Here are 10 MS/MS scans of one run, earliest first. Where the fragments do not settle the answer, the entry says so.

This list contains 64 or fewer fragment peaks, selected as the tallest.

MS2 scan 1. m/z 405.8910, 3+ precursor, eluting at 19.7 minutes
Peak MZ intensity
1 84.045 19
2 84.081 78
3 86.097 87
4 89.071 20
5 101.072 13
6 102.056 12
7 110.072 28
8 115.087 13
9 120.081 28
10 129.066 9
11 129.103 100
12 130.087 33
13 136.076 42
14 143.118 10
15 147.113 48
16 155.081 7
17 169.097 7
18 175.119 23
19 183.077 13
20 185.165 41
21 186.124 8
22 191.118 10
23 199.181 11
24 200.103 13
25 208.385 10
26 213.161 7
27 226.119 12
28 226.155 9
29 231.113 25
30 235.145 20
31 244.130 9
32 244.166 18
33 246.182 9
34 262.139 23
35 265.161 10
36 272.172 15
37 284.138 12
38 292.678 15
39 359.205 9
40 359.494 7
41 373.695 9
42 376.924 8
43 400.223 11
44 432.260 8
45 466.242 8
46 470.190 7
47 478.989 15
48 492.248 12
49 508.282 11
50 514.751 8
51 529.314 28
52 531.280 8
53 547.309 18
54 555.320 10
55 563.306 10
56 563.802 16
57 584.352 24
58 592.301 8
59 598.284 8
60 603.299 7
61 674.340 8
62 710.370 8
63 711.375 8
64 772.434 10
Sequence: AQDKDKPWVK at M+1
Estimated probability: 99%
Calculated mass: 1213.6455 Da
Explained peaks: 147.113 -> y1, 246.182 -> y2, 432.260 -> y3, 529.314 -> y4, 265.161 -> y4²⁺, 772.434 -> y6, 508.282 -> y8²⁺, 200.103 -> b2, 129.103 -> y1-H2O, 130.087 -> y1-NH3, 563.306 -> y9-H2O²⁺, 563.802 -> y9-NH3²⁺, 183.077 -> b2-NH3, 84.045 -> Imm-Q-NH3, 84.081 -> Imm-K-NH3, 101.072 -> Imm-Q

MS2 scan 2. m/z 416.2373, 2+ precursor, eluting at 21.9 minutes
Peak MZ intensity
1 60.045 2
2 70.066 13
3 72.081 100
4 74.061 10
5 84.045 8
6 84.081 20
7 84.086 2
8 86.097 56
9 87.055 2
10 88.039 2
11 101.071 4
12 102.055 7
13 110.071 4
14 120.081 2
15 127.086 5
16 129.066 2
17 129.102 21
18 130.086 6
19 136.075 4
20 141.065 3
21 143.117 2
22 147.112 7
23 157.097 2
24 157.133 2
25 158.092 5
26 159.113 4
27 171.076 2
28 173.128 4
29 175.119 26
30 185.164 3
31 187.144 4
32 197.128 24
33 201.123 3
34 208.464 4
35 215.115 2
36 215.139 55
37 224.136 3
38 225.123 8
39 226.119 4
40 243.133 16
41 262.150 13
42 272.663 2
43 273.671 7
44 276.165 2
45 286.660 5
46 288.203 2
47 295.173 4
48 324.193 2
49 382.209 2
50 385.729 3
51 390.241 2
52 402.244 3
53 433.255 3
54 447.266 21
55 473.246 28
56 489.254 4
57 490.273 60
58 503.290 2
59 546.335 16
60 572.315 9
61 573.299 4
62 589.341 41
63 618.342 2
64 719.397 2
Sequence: ELVGK(+43.01)SR
Estimated probability: 90%
Calculated mass: 830.4610 Da
Explained peaks: 175.119 -> y1, 262.150 -> y2, 433.255 -> y3, 490.273 -> y4, 589.341 -> y5, 295.173 -> y5²⁺, 243.133 -> b2, 158.092 -> y1-NH3, 473.246 -> y4-NH3, 572.315 -> y5-NH3, 286.660 -> y5-NH3²⁺, 225.123 -> b2-H2O, 324.193 -> b3-H2O, 102.055 -> a1, 215.139 -> a2, 129.102 -> internal VG-CO, 157.097 -> internal VG, 60.045 -> Imm-S, 72.081 -> Imm-V, 84.045 -> Imm-E-H2O, 86.097 -> Imm-L/I

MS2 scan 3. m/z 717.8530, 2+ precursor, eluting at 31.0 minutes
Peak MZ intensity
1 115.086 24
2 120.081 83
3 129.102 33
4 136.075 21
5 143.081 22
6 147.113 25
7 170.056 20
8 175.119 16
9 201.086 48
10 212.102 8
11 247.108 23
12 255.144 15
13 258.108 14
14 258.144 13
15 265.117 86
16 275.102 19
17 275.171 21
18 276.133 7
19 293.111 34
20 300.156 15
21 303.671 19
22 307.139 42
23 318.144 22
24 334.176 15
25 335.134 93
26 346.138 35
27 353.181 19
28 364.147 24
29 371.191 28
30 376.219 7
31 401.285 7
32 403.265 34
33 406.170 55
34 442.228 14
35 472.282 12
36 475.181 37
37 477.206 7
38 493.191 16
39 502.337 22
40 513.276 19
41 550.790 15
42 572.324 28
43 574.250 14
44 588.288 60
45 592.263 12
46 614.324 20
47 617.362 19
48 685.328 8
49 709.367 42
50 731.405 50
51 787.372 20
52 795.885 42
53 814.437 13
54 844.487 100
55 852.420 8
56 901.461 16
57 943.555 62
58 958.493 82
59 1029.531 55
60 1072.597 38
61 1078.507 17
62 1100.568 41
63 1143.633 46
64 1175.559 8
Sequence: (+43.01)-SGFAAGSSLTHASAK
Estimated probability: 85%
Competing matches: anything else [15%]
Calculated mass: 1433.6899 Da
Explained peaks: 147.113 -> y1, 376.219 -> y4, 513.276 -> y5, 614.324 -> y6, 814.437 -> y8, 901.461 -> y9, 958.493 -> y10, 1029.531 -> y11, 1100.568 -> y12, 550.790 -> y12²⁺, 335.134 -> b3, 406.170 -> b4, 477.206 -> b5, 129.102 -> y1-H2O, 442.228 -> y9-H2O²⁺, 170.056 -> b2-H2O, 307.139 -> a3, 276.133 -> internal GFA, 120.081 -> Imm-F

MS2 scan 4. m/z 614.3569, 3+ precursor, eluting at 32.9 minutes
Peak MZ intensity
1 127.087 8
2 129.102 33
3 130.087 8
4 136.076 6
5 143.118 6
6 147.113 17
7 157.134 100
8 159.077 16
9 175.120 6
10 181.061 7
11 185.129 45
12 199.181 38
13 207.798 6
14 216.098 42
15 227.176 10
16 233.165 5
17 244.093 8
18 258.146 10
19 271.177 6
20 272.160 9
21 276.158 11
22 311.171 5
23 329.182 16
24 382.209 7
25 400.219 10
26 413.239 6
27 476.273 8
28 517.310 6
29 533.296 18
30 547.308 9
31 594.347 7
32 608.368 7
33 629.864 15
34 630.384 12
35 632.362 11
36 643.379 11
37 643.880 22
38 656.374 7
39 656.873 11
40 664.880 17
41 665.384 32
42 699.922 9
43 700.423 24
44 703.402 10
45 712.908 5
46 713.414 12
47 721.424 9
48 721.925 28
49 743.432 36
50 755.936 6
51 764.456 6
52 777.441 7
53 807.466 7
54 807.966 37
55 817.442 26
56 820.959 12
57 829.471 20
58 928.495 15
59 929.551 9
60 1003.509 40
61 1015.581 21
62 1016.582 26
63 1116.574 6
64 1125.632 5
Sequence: ALSQLAAK(+43.01)SGKPVASIEK
Estimated probability: 85%
Competing matches: anything else [15%]
Calculated mass: 1840.0418 Da
Explained peaks: 147.113 -> y1, 276.158 -> y2, 476.273 -> y4, 547.308 -> y5, 743.432 -> y7, 1015.581 -> y10, 664.880 -> y13²⁺, 721.424 -> y14²⁺, 185.129 -> b2, 272.160 -> b3, 400.219 -> b4, 129.102 -> y1-H2O, 130.087 -> y1-NH3, 258.146 -> y2-H2O, 656.374 -> y13-NH3²⁺, 712.908 -> y14-NH3²⁺, 382.209 -> b4-H2O, 157.134 -> a2, 311.171 -> internal LSQ-H2O, 329.182 -> internal LSQ

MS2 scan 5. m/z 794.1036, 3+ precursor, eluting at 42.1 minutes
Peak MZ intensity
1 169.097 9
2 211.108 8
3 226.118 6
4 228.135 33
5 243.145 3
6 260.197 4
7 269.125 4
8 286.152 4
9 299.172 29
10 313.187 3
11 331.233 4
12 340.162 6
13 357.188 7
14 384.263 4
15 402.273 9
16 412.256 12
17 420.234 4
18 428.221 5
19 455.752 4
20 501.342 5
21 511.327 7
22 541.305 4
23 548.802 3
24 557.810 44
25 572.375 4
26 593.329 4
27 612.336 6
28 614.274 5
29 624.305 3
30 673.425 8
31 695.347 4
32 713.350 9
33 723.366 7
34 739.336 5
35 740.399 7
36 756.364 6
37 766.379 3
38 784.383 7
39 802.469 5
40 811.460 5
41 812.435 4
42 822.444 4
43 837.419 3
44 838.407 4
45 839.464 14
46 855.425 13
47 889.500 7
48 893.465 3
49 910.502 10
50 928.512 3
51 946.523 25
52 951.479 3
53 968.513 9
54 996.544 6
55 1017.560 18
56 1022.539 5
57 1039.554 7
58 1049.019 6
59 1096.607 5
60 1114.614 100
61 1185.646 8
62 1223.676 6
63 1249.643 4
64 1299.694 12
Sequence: VQALVDNVAK(+43.01)NAPAGSETAVAALK
Estimated probability: 90%
Calculated mass: 2379.2758 Da
Explained peaks: 260.197 -> y2, 331.233 -> y3, 402.273 -> y4, 501.342 -> y5, 572.375 -> y6, 673.425 -> y7, 802.469 -> y8, 889.500 -> y9, 946.523 -> y10, 1017.560 -> y11, 1114.614 -> y12, 557.810 -> y12²⁺, 1185.646 -> y13, 593.329 -> y13²⁺, 1299.694 -> y14, 228.135 -> b2, 299.172 -> b3, 412.256 -> b4, 511.327 -> b5, 740.399 -> b7, 839.464 -> b8, 910.502 -> b9, 541.305 -> b10²⁺, 384.263 -> y4-H2O, 928.512 -> y10-H2O, 1096.607 -> y12-H2O, 548.802 -> y12-H2O²⁺, 812.435 -> y17-NH3²⁺, 211.108 -> b2-NH3, 723.366 -> b7-NH3, 822.444 -> b8-NH3, 169.097 -> internal AP, 226.118 -> internal PAG, 243.145 -> internal AK(+43.01), 286.152 -> internal K(+43.01)N, 313.187 -> internal QAL, 357.188 -> internal AK(+43.01)N

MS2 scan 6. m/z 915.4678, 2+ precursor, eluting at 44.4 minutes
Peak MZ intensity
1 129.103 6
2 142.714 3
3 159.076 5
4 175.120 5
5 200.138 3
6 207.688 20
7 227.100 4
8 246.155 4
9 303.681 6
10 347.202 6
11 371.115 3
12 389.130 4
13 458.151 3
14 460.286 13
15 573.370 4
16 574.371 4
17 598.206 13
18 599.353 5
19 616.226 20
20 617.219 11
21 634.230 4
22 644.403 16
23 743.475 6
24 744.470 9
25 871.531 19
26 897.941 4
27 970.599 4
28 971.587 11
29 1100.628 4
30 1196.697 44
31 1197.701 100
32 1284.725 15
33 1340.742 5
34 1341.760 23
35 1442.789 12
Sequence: GTN(+0.98)DTGSPEVQVALLTAR
Estimated probability: 95%
Calculated mass: 1828.9167 Da
Explained peaks: 175.120 -> y1, 246.155 -> y2, 347.202 -> y3, 460.286 -> y4, 573.370 -> y5, 644.403 -> y6, 743.475 -> y7, 871.531 -> y8, 970.599 -> y9, 1196.697 -> y11, 1340.742 -> y13, 159.076 -> b2, 389.130 -> b4, 634.230 -> b7, 371.115 -> b4-H2O, 616.226 -> b7-H2O

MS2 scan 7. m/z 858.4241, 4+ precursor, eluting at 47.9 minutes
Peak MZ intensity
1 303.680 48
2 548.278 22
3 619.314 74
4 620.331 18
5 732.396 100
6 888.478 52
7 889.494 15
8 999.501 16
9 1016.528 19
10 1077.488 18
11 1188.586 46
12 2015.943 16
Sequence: AGQDAVVVLDHTPFYAESGGQVGDQGVLANASTR at M+1
Estimated probability: 55%
Competing matches: anything else [45%]
Explained peaks: 548.278 -> y5, 619.314 -> y6, 732.396 -> y7, 888.478 -> y9, 1016.528 -> y10, 1188.586 -> y12, 999.501 -> y10-NH3

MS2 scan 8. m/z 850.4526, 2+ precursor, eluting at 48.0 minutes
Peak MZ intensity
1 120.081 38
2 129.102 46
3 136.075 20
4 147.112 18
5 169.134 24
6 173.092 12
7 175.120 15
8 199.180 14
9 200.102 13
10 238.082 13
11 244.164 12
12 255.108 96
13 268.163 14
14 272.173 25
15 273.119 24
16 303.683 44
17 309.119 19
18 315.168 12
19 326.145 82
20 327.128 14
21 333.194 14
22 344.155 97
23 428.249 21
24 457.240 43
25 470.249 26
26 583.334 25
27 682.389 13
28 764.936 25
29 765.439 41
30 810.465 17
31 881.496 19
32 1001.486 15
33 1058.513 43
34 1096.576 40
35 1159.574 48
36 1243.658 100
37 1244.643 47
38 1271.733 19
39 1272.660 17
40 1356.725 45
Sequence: (+57.02)-NTAIFNTAGAVLHWK
Estimated probability: 75%
Competing matches: anything else [25%]
Explained peaks: 147.112 -> y1, 333.194 -> y2, 470.249 -> y3, 583.334 -> y4, 810.465 -> y7, 881.496 -> y8, 1096.576 -> y10, 1243.658 -> y11, 1356.725 -> y12, 273.119 -> b2, 344.155 -> b3, 457.240 -> b4, 129.102 -> y1-H2O, 255.108 -> b2-H2O, 326.145 -> b3-H2O, 327.128 -> b3-NH3, 173.092 -> internal TA, 200.102 -> internal AGA, 120.081 -> Imm-F

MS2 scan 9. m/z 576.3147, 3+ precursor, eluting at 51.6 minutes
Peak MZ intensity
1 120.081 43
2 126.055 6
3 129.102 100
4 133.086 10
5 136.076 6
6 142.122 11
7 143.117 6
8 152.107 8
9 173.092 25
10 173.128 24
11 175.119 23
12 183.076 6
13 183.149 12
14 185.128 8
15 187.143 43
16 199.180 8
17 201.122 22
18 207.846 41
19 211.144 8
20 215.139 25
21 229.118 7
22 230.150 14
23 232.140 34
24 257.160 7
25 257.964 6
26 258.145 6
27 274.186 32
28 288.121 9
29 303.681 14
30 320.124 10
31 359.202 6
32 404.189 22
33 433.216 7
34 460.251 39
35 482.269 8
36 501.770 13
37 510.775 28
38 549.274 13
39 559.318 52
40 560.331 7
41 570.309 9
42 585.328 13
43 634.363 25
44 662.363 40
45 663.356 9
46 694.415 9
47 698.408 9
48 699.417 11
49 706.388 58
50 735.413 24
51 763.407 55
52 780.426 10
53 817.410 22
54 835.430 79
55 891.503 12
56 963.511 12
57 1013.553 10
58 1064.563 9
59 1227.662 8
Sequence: RGFTSLTKEFVGEVR at M+1
Estimated probability: 99%
Calculated mass: 1724.9210 Da
Explained peaks: 175.119 -> y1, 274.186 -> y2, 460.251 -> y4, 559.318 -> y5, 706.388 -> y6, 835.430 -> y7, 482.269 -> y8²⁺, 1064.563 -> y9, 549.274 -> b5, 662.363 -> b6, 763.407 -> b7, 891.503 -> b8, 510.775 -> b9²⁺, 257.160 -> y2-NH3, 817.410 -> y7-H2O, 501.770 -> b9-H2O²⁺, 634.363 -> a6, 735.413 -> a7, 570.309 -> parent-NH3³⁺, 173.128 -> internal SL-CO, 187.143 -> internal LT-CO, 201.122 -> internal SL, 215.139 -> internal LT, 229.118 -> internal EV, 230.150 -> internal TK, 258.145 -> internal KE, 120.081 -> Imm-F

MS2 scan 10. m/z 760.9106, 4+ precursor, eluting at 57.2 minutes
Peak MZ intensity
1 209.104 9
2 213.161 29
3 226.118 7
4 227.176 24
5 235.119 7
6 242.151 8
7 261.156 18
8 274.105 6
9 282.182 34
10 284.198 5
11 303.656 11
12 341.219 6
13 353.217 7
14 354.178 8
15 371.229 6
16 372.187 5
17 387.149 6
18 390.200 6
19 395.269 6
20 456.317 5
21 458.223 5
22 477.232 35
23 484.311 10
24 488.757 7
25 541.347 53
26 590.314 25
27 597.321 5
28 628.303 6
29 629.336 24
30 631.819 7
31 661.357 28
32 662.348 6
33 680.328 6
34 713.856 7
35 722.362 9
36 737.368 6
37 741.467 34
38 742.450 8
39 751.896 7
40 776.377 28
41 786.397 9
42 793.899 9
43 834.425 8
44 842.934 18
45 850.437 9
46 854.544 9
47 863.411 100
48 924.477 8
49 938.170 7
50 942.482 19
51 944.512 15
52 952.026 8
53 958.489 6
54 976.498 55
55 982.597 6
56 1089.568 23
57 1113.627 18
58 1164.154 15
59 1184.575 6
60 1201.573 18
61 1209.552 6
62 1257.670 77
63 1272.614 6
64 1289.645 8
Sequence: LVSAIGNSAEMQAK(+43.01)QLVPAILSDALSENK
Estimated probability: 90%
Calculated mass: 3039.5911 Da
Explained peaks: 261.156 -> y2, 390.200 -> y3, 477.232 -> y4, 590.314 -> y5, 661.357 -> y6, 776.377 -> y7, 863.411 -> y8, 976.498 -> y9, 488.757 -> y9²⁺, 1089.568 -> y10, 1257.670 -> y12, 629.336 -> y12²⁺, 213.161 -> b2, 371.229 -> b4, 484.311 -> b5, 942.482 -> b10, 1201.573 -> b12, 1272.614 -> b13, 722.362 -> b14²⁺, 786.397 -> b15²⁺, 842.934 -> b16²⁺, 372.187 -> y3-H2O, 958.489 -> y9-H2O, 282.182 -> b3-H2O, 353.217 -> b4-H2O, 924.477 -> b10-H2O, 1184.575 -> b12-NH3, 713.856 -> b14-NH3²⁺, 834.425 -> b16-NH3²⁺, 456.317 -> a5, 227.176 -> internal IL, 242.151 -> internal QL, 274.105 -> internal SDA, 341.219 -> internal QLV, 597.321 -> internal PAILSD

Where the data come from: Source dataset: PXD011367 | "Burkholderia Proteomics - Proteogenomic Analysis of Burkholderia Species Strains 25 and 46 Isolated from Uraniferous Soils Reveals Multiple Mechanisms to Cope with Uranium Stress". The sample was taken from Burkholderia sp. H5.7(2011). Two Burkholderia strains isolated from uranium-contaminated soil were grown in microcosms with or without uranyl nitrate to study how they cope with uranium stress. Cell proteomes from treated and untreated cultures at day 1, the time of maximum uranium depletion, were compared by label-free shotgun proteomics alongside genome sequencing. Recorded for this sample: strain: SRS-46; genome: SAMN08567954; material: cells; treatment: uranyl nitrate; dose: 1000 µM uranium; time: 1 day; medium: 4 M medium with 0.04% yeast extract. The digesting enzyme was trypsin. Spectra were acquired on Q Exactive.